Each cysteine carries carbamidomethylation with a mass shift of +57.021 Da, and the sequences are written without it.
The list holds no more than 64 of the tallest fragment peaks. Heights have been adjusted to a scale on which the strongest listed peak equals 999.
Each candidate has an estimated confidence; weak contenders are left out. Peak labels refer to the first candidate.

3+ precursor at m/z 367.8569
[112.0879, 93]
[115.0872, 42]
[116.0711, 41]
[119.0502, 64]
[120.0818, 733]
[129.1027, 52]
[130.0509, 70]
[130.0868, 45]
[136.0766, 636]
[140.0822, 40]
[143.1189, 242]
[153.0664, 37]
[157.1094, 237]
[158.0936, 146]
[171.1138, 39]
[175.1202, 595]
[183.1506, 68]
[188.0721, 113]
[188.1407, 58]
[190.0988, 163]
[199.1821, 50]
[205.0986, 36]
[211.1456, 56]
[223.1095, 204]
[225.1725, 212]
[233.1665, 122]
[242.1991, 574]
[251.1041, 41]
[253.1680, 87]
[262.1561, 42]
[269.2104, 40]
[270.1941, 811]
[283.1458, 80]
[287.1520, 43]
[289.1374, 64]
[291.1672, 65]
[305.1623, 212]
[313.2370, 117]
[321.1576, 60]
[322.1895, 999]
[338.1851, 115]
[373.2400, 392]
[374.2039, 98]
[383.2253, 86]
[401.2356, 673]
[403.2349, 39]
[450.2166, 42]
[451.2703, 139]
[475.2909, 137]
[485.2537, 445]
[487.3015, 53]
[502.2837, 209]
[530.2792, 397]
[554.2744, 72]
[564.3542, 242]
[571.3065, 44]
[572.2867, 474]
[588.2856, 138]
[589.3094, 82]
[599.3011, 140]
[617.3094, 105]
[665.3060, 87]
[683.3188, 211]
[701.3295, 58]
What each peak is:
y1 +R: 175.1202
y2 +F: 322.1895
y3 +Y: 485.2537
y4 +S: 572.2867
y5 +E: 701.3295
b2 +RI: 270.1941
b3 +M: 401.2356
b4 +E: 530.2792
b5 +S: 617.3094
y1-H2O: 157.1094
y1-NH3: 158.0936
y2-NH3: 305.1623
y4-H2O: 554.2744
y5-H2O: 683.3188
b2-NH3: 253.1680
b3-H2O: 383.2253
b5-H2O: 599.3011
a2: 242.1991
a3: 373.2400
a4: 502.2837
int(SY-CO): 223.1095
int(SY): 251.1041
immonium R-NH3: 112.0879
immonium F: 120.0818
immonium Y: 136.0766
Matches:
#1 RIMESYFR | very high, 99%
Monoisotopic mass: 1100.5437 Da
Mass error: +4.7 ppm
Intensity explained: 72%
Backbone bonds with an ion: 6 of 7
Protein: Prolyl 3-hydroxylase 1 (P3H1, Q32P28)
Position in protein: 547-554
Organism: Homo sapiens

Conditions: Species: Homo sapiens. Enzyme: trypsin. Fragmentation was done with HCD.